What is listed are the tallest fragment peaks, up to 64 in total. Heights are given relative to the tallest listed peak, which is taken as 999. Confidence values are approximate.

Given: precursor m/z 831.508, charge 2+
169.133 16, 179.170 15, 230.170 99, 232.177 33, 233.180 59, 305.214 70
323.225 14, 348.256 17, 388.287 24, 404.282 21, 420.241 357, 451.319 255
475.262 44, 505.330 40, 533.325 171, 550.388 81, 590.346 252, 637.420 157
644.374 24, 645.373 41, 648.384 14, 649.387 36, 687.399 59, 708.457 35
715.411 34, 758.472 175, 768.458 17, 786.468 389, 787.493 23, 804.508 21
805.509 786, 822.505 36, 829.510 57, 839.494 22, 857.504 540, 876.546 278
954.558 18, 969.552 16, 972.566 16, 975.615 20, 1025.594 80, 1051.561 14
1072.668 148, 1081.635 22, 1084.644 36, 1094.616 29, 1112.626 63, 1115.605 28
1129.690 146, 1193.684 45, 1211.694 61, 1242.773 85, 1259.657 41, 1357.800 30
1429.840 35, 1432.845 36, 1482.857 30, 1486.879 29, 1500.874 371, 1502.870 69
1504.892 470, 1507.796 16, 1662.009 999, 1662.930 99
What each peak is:
| m/z | ion |
|---|---|
| 451.319 | y1 |
| 550.388 | y2 |
| 637.420 | y3 |
| 708.457 | y4 |
| 805.509 | y5 |
| 876.546 | y6 |
| 975.615 | y7 |
| 1072.668 | y8 |
| 1129.690 | y9 |
| 1242.773 | y10 |
| 420.241 | b1 |
| 533.325 | b2 |
| 590.346 | b3 |
| 687.399 | b4 |
| 786.468 | b5 |
| 857.504 | b6 |
| 954.558 | b7 |
| 1025.594 | b8 |
| 1112.626 | b9 |
| 1211.694 | b10 |
| 787.493 | y5-H2O |
| 768.458 | b5-H2O |
| 839.494 | b6-H2O |
| 1094.616 | b9-H2O |
| 1193.684 | b10-H2O |
| 505.330 | a2 |
| 829.510 | a6 |
| 822.505 | prec-H2O^2 |
| 1662.009 | prec |
| 305.214 | whole tag |
Putative peptide: [TMTpro]-DLGPVAPASVK[TMTpro] - 99%
Formula: C63[13C]14H130N14[15N]4O21 | Calculated mass: 1661.0009 Da | Matched intensity: 72% | Taxon: Rattus norvegicus | Residues the ladder does not order: none
Probable co-eluting peptide: [TMTpro]-VGSPLTLTDAQTR (2+, m/z 831.97): y4 475.262, b5 758.472, y10 1115.605, y12 1259.657

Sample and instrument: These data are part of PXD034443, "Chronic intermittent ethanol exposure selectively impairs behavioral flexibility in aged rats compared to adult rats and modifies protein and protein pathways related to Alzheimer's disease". Organism: Rattus norvegicus. Experimental condition: material: hippocampus; time: aged (70 weeks old at start); tmt mix: ethanol gavage and water gavage rats; fraction: 17. Enzymatic digestion was performed using trypsin. Spectra were acquired on Q Exactive HF.